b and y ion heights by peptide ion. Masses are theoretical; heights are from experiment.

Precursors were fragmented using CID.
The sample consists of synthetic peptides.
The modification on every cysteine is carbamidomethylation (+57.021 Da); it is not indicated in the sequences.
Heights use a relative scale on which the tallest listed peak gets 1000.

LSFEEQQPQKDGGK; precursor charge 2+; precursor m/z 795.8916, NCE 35
261.156 | 160 y(3)
348.192 | 10 b(3)
376.183 | 130 y(4)
477.234 | 50 b(4)
493.257 | 50 y(9)^2+
504.278 | 90 y(5)
557.778 | 70 y(10)^2+
606.277 | 40 b(5)
622.299 | 100 y(11)^2+
632.336 | 20 y(6)
694.328 | 30 b(12)^2+
695.833 | 430 y(12)^2+
722.839 | 40 b(13)^2+
729.389 | 1000 y(7)
734.336 | 90 b(6)
739.350 | 120 y(13)^2+
857.448 | 70 y(8)
862.394 | 240 b(7)
985.506 | 130 y(9)
1087.505 | 40 b(9)
1114.549 | 190 y(10)
1215.600 | 30 b(10)
1243.591 | 50 y(11)
1330.627 | 380 b(11)
1387.649 | 40 b(12)
1444.670 | 40 b(13)

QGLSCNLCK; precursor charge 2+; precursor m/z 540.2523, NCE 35
186.087 | 30 b(2)
299.171 | 270 b(3)
307.143 | 700 y(2)
347.654 | 30 y(5)^2+
386.203 | 60 b(4)
391.170 | 490 y(6)^2+
420.228 | 230 y(3)
447.712 | 290 y(7)^2+
476.223 | 50 y(8)^2+
534.270 | 490 y(4)
660.277 | 20 b(6)
694.301 | 750 y(5)
773.361 | 130 b(7)
781.333 | 1000 y(6)
894.417 | 140 y(7)
933.392 | 100 b(8)
951.439 | 70 y(8)

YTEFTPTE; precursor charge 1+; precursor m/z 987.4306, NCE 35
346.161 | 472 y(3)
394.161 | 69 b(3)
447.209 | 319 y(4)
541.229 | 42 b(4)
594.277 | 111 y(5)
642.277 | 1000 b(5)
723.320 | 83 y(6)
739.330 | 56 b(6)
840.377 | 236 b(7)

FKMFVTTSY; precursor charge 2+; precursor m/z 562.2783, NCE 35
182.081 | 130 y(1)
269.113 | 290 y(2)
276.171 | 140 b(2)
277.643 | 20 b(4)^2+
370.161 | 140 y(3)
407.211 | 60 b(3)
471.209 | 730 y(4)
554.280 | 220 b(4)
570.277 | 60 y(5)
653.348 | 1000 b(5)
717.345 | 60 y(6)
754.396 | 220 b(6)
848.386 | 220 y(7)
855.443 | 210 b(7)
942.475 | 270 b(8)

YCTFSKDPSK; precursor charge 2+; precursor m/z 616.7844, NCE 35
234.145 | 50 y(2)
324.101 | 70 b(2)
331.198 | 640 y(3)
425.149 | 30 b(3)
446.225 | 100 y(4)
535.253 | 80 y(9)^2+
572.217 | 10 b(4)
574.320 | 30 y(5)
661.352 | 70 y(6)
787.344 | 40 b(6)
808.420 | 110 y(7)
902.371 | 1000 b(7)
909.468 | 280 y(8)
1069.498 | 10 y(9)
1086.456 | 30 b(9)

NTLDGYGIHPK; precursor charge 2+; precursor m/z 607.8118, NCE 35
216.098 | 200 b(2)
244.166 | 320 y(2)
276.169 | 10 y(5)^2+
329.182 | 100 b(3)
381.224 | 260 y(3)
386.211 | 30 y(7)^2+
443.725 | 20 y(8)^2+
444.209 | 180 b(4)
494.309 | 60 y(4)
500.267 | 240 y(9)^2+
501.230 | 150 b(5)
534.759 | 40 b(10)^2+
551.330 | 630 y(5)
664.294 | 50 b(6)
714.393 | 160 y(6)
721.315 | 20 b(7)
771.415 | 690 y(7)
834.399 | 80 b(8)
886.442 | 1000 y(8)
971.458 | 550 b(9)
999.526 | 530 y(9)
1068.511 | 30 b(10)

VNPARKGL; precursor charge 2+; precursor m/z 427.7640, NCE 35
189.123 | 20 y(2)
214.119 | 270 b(2)
317.218 | 10 y(3)
321.208 | 910 y(6)^2+
333.706 | 80 b(6)^2+
362.217 | 20 b(7)^2+
378.230 | 260 y(7)^2+
473.319 | 10 y(4)
544.357 | 20 y(5)
641.409 | 1000 y(6)
666.405 | 10 b(6)
755.452 | 10 y(7)